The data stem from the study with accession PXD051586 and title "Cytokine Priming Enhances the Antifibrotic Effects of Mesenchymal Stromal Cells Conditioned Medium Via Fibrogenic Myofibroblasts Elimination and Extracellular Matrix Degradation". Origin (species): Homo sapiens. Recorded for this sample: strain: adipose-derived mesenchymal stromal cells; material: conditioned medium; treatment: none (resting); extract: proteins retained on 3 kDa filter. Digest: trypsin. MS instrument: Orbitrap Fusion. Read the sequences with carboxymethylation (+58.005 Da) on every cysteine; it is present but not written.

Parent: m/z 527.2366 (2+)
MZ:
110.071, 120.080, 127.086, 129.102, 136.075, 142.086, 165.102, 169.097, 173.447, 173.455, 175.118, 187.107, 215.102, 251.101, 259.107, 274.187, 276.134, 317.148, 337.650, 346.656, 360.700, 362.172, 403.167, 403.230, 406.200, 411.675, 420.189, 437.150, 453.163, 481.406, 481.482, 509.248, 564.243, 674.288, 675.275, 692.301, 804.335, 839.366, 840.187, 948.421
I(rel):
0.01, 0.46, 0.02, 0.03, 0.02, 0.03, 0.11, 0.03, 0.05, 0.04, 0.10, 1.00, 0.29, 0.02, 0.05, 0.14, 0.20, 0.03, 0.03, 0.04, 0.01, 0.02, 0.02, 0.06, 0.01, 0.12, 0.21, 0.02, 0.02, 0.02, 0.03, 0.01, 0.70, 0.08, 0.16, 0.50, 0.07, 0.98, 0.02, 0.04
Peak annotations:
175.12 y1 +R
274.19 y2 +V
403.23 y3 +E
564.24 y4 +C
692.30 y5 +Q
346.66 y5++
839.37 y6 +F
420.19 y6++
215.10 b2 +DV
362.17 b3 +F
674.29 y5-H2O
675.28 y5-NH3
337.65 y5-H2O++
411.68 y6-NH3++
187.11 a2
276.13 internal-FQ
437.15 internal-FQC
120.08 immonium F
Leading candidate: DVFQCEVR [0.99]
Molecular formula: C44H68N12O16S | Calculated monoisotopic mass: 1052.4597 Da | Precursor error: -1.0 ppm | Intensity explained: 88% | Protein match: Glia-derived nexin (SERPINE2, P07093) | Organism: Homo sapiens | Residues the ladder does not order: D1-V2